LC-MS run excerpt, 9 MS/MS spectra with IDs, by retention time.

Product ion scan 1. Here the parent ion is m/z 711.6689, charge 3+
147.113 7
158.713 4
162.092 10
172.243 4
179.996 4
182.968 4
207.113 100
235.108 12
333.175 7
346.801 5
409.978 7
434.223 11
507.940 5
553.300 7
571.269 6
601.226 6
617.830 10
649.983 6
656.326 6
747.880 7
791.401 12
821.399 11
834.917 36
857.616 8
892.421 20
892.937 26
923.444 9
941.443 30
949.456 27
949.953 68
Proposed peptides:
1. SFNDSSNFGAHQRIHTGEK isolated at M+1 (fairly high)
Precursor neutral mass: 2131.985 Da (M+1 peak)
Peaks accounted for:
  207.113 a2+
  949.953 y17++ M+1
  834.917 y15++
  949.456 y17++
  892.421 y16++
  235.108 b2+
  791.401 y14++
  434.223 y4+
  553.300 y9++
  747.880 y13++
  333.175 y3+
  147.113 y1+

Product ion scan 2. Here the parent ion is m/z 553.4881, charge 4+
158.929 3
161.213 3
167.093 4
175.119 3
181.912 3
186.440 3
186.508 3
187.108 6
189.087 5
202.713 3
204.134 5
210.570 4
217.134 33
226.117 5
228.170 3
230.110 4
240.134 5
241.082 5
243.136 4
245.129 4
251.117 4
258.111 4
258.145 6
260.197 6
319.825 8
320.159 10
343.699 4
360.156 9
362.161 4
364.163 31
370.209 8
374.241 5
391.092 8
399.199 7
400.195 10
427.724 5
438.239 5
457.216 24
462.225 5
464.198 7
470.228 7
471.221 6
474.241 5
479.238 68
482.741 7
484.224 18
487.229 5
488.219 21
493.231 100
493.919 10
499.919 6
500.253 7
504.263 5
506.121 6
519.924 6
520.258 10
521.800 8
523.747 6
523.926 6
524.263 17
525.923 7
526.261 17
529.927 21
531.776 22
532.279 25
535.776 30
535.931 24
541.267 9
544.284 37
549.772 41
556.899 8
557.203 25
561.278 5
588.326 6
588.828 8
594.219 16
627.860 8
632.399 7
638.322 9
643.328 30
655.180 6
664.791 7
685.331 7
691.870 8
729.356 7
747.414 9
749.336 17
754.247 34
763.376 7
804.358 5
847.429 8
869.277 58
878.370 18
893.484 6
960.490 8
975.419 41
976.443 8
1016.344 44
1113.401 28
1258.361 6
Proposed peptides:
1. HQRMHTGHLPFDC[Carbamidomethyl]DDC[Carbamidomethyl]GK (fairly high)
Precursor neutral mass: 2209.923 Da
Peaks accounted for:
  493.231 b8++
  869.277 y7+
  1016.344 y8+
  549.772 b9++
  754.247 y6+
  364.163 y3+
  1113.401 y9+
  557.203 y9++
  484.224 b8-H2O++
  594.219 y5+
  360.156 int PFD
  391.092 int DC[Carbamidomethyl]D
  399.199 b10+++
  187.108 y2-NH3+
  506.121 int DC[Carbamidomethyl]DD
  204.134 y2+

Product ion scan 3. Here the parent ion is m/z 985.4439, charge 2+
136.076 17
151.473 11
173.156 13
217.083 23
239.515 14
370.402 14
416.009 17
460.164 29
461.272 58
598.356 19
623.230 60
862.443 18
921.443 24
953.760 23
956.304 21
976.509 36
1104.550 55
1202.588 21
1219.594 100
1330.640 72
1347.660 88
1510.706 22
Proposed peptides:
1. SEENYQDQNNSSINTVK (fairly high)
Precursor neutral mass: 1968.873 Da
Peaks accounted for:
  1219.594 y11+
  1347.660 y12+
  1330.640 y12-NH3+
  623.230 b5+
  461.272 y4+
  1104.550 y10+
  976.509 y9+
  460.164 b4+
  217.083 b2+
  1510.706 y13+
  1202.588 y11-NH3+
  136.076 immonium Y

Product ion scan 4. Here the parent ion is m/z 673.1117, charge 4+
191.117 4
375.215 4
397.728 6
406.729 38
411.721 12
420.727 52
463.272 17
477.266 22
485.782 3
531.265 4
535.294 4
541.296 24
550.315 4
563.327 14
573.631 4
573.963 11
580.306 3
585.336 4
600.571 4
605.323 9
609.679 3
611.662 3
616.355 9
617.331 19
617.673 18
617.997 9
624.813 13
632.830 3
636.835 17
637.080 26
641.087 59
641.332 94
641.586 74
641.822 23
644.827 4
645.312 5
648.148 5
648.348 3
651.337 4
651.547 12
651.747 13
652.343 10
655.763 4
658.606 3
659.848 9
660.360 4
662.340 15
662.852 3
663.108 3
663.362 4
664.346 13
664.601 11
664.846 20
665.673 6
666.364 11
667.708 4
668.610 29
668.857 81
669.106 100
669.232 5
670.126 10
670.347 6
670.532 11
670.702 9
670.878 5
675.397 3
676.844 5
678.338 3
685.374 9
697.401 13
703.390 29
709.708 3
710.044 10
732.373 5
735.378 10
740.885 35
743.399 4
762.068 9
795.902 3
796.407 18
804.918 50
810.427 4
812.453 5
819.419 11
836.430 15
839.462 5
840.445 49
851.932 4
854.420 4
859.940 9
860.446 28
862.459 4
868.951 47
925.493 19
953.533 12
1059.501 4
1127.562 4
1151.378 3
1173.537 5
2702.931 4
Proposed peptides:
1. AFRQLSHLQQHTRIHTGDRPYK (high)
Precursor neutral mass: 2688.418 Da
Peaks accounted for:
  669.106 precursor-NH3++++ M+1
  668.857 precursor-NH3++++
  420.727 b7++
  804.918 y13++
  840.445 b7+
  868.951 y14++
  740.885 y12++
  668.610 precursor-H2O++++
  703.390 b6+
  860.446 y14-NH3++
  541.296 b9++
  477.266 b8++
  664.846 b11-H2O++
  925.493 y15++
  617.331 y15+++
  796.407 y13-NH3++
  836.430 y7+
  563.327 y4+
  411.721 b7-H2O++
  953.533 b8+
  652.343 b16+++
  735.378 y6+
  605.323 b10++
  685.374 b6-H2O+
  859.940 y14-H2O++
  616.355 b5+
  812.453 a7+
  732.373 y12-NH3++
  663.362 y11-H2O++
  191.117 a2+
  375.215 b3+
  535.294 b13+++
  795.902 y13-H2O++
  675.397 a6+
  709.708 b18+++

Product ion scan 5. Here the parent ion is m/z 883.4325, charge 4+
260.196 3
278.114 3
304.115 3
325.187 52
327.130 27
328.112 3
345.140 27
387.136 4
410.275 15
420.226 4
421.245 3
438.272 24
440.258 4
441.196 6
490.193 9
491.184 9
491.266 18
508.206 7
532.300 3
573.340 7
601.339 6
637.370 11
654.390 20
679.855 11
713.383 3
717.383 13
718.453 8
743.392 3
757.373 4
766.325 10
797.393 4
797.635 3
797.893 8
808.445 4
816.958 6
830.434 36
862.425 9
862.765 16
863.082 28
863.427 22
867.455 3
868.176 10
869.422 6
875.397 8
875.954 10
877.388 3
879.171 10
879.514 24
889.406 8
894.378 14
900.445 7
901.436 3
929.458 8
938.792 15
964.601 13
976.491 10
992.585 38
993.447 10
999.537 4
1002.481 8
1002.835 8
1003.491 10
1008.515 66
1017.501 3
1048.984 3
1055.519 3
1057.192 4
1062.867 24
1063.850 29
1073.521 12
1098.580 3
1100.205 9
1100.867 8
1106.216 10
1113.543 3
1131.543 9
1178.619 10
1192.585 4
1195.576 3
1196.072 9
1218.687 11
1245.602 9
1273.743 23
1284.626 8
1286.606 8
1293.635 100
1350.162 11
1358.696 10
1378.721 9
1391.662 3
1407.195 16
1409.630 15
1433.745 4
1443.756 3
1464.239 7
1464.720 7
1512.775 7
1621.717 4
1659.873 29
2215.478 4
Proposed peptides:
1. NTEYPLNLPVEDIQKRPDQTWVQC[Carbamidomethyl]DAC[Carbamidomethyl]LK (fairly high)
Precursor neutral mass: 3529.701 Da
Peaks accounted for:
  1293.635 y21++
  1008.515 y25+++
  325.187 int PLN
  345.140 b3+
  327.130 b3-H2O+
  1062.867 y26+++
  438.272 int PLNL
  491.266 y4+
  862.765 y21+++
  1407.195 y23++
  894.378 y7+
  1073.521 y17++
  1350.162 y22++
  766.325 y6+
  879.171 precursor-NH3++++
  993.447 y8+
  491.184 b4-NH3+
  490.193 b4-H2O+
  1196.072 y19++ M+1
  1284.626 y21-H2O++
  900.445 y22+++
  508.206 b4+
  869.422 b15-NH3++
  441.196 int PVED
  420.226 y3+
  797.393 y19+++
  328.112 b3-NH3+
  260.196 y2+
  1195.576 y19++

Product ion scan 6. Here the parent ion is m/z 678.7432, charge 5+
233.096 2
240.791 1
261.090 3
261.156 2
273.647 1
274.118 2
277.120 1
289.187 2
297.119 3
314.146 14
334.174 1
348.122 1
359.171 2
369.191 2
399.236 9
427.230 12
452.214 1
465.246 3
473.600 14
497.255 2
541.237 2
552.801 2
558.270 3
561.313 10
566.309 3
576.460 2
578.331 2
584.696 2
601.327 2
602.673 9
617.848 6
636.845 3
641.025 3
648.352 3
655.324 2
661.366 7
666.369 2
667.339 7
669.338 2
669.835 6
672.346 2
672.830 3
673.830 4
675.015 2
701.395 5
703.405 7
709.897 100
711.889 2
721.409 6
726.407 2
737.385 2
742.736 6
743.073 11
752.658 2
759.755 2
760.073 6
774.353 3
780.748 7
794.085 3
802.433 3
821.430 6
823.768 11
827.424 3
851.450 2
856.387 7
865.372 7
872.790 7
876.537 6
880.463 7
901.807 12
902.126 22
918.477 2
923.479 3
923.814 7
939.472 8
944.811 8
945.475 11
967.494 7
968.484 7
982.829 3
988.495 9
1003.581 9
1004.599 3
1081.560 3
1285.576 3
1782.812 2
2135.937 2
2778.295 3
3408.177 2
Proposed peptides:
1. AQNIMESFENPFRM[Oxidation]FLPSLGHRAPVSQAAK (fairly high)
Precursor neutral mass: 3388.680 Da
Peaks accounted for:
  709.897 y14++
  473.600 y14+++
  314.146 b3+
  901.807 y24+++
  427.230 b4+
  823.768 y22+++
  743.073 y20+++ M+1
  561.313 y11++
  399.236 y4-H2O+
  988.495 y26+++
  944.811 y25+++
  661.366 y13++
  856.387 b14++
  780.748 y21+++
  872.790 y23+++
  742.736 y20+++
  617.848 y12++
  774.353 b7+
  297.119 b3-NH3+
  558.270 b5+
  261.090 int ME
  359.171 int NPF
  233.096 int ME-CO
  552.801 y11-NH3++
  541.237 b5-NH3+
  289.187 y3+
  277.120 int FE
  348.122 int MES

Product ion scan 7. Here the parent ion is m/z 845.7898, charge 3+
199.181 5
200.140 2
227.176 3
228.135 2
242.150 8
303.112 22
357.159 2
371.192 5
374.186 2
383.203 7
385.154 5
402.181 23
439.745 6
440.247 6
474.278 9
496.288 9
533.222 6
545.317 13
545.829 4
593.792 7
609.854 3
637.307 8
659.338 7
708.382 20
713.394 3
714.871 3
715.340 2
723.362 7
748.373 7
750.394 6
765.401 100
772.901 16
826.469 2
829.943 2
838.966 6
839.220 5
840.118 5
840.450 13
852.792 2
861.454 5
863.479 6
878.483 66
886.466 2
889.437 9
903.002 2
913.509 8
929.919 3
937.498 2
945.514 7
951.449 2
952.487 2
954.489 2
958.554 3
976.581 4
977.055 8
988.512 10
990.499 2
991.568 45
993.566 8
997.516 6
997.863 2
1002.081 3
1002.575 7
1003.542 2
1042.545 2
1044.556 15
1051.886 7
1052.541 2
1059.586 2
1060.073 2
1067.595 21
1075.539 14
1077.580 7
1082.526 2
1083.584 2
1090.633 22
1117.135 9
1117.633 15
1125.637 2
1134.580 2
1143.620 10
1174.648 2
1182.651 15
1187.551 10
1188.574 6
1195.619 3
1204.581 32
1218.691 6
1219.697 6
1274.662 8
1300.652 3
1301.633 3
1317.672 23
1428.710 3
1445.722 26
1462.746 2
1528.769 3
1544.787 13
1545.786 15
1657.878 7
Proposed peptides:
1. [Carbamyl]-QMVMSLRVSELQVLLGYAGRNK (high)
Precursor neutral mass: 2534.348 Da
Peaks accounted for:
  765.401 y7+
  878.483 y8+
  991.568 y9+
  1204.581 b10+
  1445.722 b12+
  1317.672 b11+
  402.181 b3+
  303.112 b2+
  1090.633 y10+
  1067.595 y19++
  708.382 y6+
  772.901 b13++
  1545.786 b13+ M+1
  1182.651 y21++
  1117.633 y20++ M+1
  1075.539 b9+
  840.450 precursor-NH3+++ M+1
  545.317 y5+
  1544.787 b13+
  988.512 b8+
  1187.551 b10-NH3+
  1117.135 y20++
  889.437 b7+
  474.278 y4+
  496.288 y9++
  993.566 y18-NH3++
  242.150 int LQ
  659.338 b11++
  593.792 b10-H2O++
  748.373 y7-NH3+
  383.203 y7++
  723.362 b12++
  1657.878 b14+
  440.247 y8++ M+1
  439.745 y8++
  1219.697 y11+ M+1
  533.222 b4+
  1218.691 y11+
  371.192 int ELQ
  840.118 precursor-NH3+++
  199.181 int LL-CO
  385.154 b3-NH3+
  861.454 y8-NH3+
  545.829 y10++
  1300.652 b11-NH3+
  609.854 y11++
  1002.081 y18++
  1428.710 b12-NH3+
  227.176 int LL
  958.554 y17++
  228.135 int QV
  374.186 a3+
  200.140 int QV-CO

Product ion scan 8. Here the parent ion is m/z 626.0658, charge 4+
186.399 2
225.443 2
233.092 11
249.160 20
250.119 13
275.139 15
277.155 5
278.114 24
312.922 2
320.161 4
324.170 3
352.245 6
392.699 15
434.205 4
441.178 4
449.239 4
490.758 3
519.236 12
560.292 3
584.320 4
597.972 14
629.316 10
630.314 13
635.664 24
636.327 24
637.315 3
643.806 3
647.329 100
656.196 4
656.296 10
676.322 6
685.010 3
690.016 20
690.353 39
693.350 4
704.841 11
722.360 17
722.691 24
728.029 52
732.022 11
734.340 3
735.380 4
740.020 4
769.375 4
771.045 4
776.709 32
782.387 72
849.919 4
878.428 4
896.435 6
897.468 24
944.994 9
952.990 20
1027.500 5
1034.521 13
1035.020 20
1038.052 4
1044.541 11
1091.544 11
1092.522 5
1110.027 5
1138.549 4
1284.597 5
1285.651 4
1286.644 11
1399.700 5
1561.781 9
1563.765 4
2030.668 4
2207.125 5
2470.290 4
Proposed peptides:
1. [Carbamyl]-IYNYLNRIGC[Carbamidomethyl]FFLHPRC[Carbamidomethyl]SK (high)
Precursor neutral mass: 2500.234 Da
Peaks accounted for:
  647.329 y5+
  782.387 y18+++
  728.029 y17+++
  690.353 y16+++ M+1
  635.664 y15+++
  278.114 int YN
  897.468 y7+
  690.016 y16+++
  952.990 y15++
  1035.020 y16++ M+1
  249.160 int YL-CO
  392.699 y6++
  597.972 y14+++
  630.314 y5-NH3+
  250.119 int YN-CO
  1034.521 y16++
  704.841 y11++
  1044.541 y8+
  1091.544 y17++
  629.316 y5-H2O+
  676.322 y10++
  896.435 y14++
  1027.500 y8-NH3+
  277.155 int YL
  320.161 b2+
  449.239 y7++
  441.178 int YNY
  434.205 b3+
  324.170 y5++
  490.758 b7++

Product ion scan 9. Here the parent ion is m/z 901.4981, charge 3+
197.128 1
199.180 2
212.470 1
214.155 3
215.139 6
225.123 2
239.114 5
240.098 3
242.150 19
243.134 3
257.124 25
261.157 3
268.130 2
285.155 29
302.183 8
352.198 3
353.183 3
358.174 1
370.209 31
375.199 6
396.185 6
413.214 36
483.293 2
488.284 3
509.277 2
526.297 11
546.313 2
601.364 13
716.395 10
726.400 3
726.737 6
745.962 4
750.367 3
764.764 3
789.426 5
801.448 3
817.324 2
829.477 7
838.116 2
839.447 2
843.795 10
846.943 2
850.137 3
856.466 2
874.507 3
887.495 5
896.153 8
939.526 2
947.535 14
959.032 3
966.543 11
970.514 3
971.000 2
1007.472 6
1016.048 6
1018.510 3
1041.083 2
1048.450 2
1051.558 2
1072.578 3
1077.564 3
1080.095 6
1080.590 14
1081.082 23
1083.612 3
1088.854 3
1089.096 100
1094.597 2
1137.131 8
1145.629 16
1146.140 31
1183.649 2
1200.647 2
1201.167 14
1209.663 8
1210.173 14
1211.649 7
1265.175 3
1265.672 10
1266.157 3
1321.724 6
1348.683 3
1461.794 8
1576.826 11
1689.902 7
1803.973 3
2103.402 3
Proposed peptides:
1. [Carbamyl]-LQQLPADFGRLVNLQHLDLLNNK (high)
Precursor neutral mass: 2701.472 Da
Peaks accounted for:
  1089.096 y19++
  413.214 b3+
  1146.140 y20++ M+1
  370.209 int QQL
  285.155 b2+
  257.124 int QQ
  242.150 int QL
  1145.629 y20++
  947.535 y16++
  1080.590 y19-NH3++
  1210.173 y21++ M+1
  1201.167 y21-NH3++
  601.364 y5+
  966.543 y8+
  526.297 b4+
  716.395 y6+
  1265.672 b11-NH3+
  1209.663 y21++
  1137.131 y20-NH3++
  829.477 y7+
  396.185 b3-NH3+
  1080.095 y19-H2O++
  1321.724 y11+
  375.199 y3+
  488.284 y4+
  1265.175 y22-NH3++
  261.157 y2+
  214.155 int QL-CO
  1077.564 y9-NH3+
  1051.558 b18++
  1094.597 y9+
  1200.647 y21-H2O++
  268.130 b2-NH3+
  509.277 b4-NH3+
  358.174 y3-NH3+

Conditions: Origin (species): Homo sapiens. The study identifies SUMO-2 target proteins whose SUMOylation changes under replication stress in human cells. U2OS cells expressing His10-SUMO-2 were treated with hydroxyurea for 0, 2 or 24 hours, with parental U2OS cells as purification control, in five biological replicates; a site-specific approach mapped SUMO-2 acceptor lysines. Sample conditions: strain: U2OS; treatment: untreated; time: 0 h; extract: His10-SUMO-2 conjugate purification (denaturing). Peptides were produced with trypsin as the protease. The peptide ions were fragmented by HCD.